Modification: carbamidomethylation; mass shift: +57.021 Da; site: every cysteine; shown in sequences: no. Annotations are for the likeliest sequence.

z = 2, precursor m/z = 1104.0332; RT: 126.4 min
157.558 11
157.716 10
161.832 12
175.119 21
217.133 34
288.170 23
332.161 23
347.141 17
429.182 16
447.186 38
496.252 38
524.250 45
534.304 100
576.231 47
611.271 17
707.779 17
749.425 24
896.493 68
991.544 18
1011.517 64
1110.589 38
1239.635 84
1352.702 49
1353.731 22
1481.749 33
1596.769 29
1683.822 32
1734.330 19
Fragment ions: y4 (534.304) | y10 (1239.635) | y7 (896.493) | y8 (1011.517) | y11 (1352.702) | b5 (524.250) | y9 (1110.589) | int(PFSD) (447.186) | a5 (496.252) | y12 (1481.749) | y14 (1683.822) | y13 (1596.769) | y6 (749.425) | int(PFS) (332.161) | y1 (175.119) | b6 (611.271)
Top candidate: (-17.03)-QPAPFSDEIEVDFSKPYVR - 99%
Formula: C102H147N23O32
Calculated monoisotopic mass: 2206.0582 Da
Matched intensity: 74%
Backbone bonds with an ion: 11 of 18
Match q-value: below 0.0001
Source protein: Choline-phosphate cytidylyltransferase A (PCYT1A, P49585)
Protein's organism: Homo sapiens

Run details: Sample origin: Homo sapiens. The sample: material: retinal pigment epithelium, organelle-enriched fraction; clinical group: no AMD (Minnesota Grading System stage 1). Proteolytic enzyme: trypsin. Spectra were acquired on Orbitrap Fusion Lumos.